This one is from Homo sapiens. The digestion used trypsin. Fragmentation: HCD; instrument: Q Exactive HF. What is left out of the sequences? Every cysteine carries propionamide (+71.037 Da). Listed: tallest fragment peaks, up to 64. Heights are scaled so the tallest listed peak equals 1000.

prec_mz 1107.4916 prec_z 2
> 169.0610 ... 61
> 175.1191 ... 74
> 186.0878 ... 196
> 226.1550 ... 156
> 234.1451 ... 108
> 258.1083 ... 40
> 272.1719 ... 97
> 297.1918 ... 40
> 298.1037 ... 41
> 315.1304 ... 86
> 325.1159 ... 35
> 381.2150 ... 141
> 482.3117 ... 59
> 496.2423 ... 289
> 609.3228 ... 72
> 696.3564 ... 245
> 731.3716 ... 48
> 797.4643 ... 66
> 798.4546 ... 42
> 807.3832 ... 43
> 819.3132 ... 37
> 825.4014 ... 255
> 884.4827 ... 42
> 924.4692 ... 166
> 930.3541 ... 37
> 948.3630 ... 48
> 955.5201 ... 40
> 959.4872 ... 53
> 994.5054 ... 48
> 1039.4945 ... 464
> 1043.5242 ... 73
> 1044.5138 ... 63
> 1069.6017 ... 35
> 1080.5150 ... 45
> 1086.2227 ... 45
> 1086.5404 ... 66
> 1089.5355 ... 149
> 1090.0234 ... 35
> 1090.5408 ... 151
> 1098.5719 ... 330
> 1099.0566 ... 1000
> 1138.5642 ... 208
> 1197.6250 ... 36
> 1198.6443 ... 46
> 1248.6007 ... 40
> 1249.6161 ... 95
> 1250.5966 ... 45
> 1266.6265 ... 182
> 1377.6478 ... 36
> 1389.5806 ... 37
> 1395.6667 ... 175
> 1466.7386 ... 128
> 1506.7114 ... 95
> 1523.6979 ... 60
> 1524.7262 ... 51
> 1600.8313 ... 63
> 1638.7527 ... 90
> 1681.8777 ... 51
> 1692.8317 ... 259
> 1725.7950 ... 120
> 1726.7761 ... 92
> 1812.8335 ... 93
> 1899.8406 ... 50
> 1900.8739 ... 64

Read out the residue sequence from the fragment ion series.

Charge 2+ and m/z 1107.4916 put the neutral mass of the precursor at 2212.969 Da.

Series: y; read from: C-terminus; start: water plus a proton (19.018):
y2 234.1451: +215.1273 = perhaps K + S (order unknown)
y3 381.2150: +147.0699 = F
y4 496.2423: +115.0273 = D
y5 609.3228: +113.0805 = L/I
y6 696.3564: +87.0336 = S
y7 825.4014: +129.0450 = E
y8 924.4692: +99.0678 = V
y9 1039.4945: +115.0253 = D
y10 1138.5642: +99.0697 = V
y11 1266.6265: +128.0623 = Q
y12 1395.6667: +129.0402 = E
y14 1638.7527: +243.0860 = perhaps D + Q, or E + N, or G + W (order unknown)
y15 1725.7950: +87.0423 = S
y16 1812.8335: +87.0385 = S
Difference between MH+ and the last y ion: 401.14 = a gap that this step does not resolve

Here is the b series, read from the N-terminus and starting from a proton (1.007):
b2 186.0878: +185.0805 = perhaps A + N, or G + Q (order unknown)
b3 315.1304: +129.0426 = E
b ion 819.3132: +504.1828 = a gap that this step does not resolve
b ion 948.3630: +129.0498 = E
b ion 1389.5806: +441.2176 = a gap that this step does not resolve

b 315.1304 plus y 1812.8335 differs from the neutral mass plus two protons by 87.02 = S

What the steps support is {185.0805}ESSS{243.0860}EQVDVESLDF{215.1273}; they leave the rest open. L stands for leucine or isoleucine, which have the same mass.

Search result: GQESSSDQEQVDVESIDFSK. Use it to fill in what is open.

GQ weighs 185.080, for the gap of 185.0805.
DQ weighs 243.086, for the gap of 243.0860.
SK weighs 215.127, for the gap of 215.1273.
The whole peptide comes to 2212.961 Da, against 2212.969 measured.

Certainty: 0.99
What each peak is: b2-NH3 = 169.0610, b2 = 186.0878, y2 = 234.1451, internal QE = 258.1083, b3-NH3 = 298.1037, b3 = 315.1304, y3 = 381.2150, y4 = 496.2423, y5 = 609.3228, y6 = 696.3564, y7-H2O = 807.3832, b8 = 819.3132, y7 = 825.4014, y8 = 924.4692, b9-H2O = 930.3541, b9 = 948.3630, y9 = 1039.4945, y10 = 1138.5642, y11-H2O = 1248.6007, y11 = 1266.6265, y12-H2O = 1377.6478, b13 = 1389.5806, y12 = 1395.6667, y13-NH3 = 1506.7114, y14 = 1638.7527, y15 = 1725.7950, y16 = 1812.8335, y17 = 1899.8406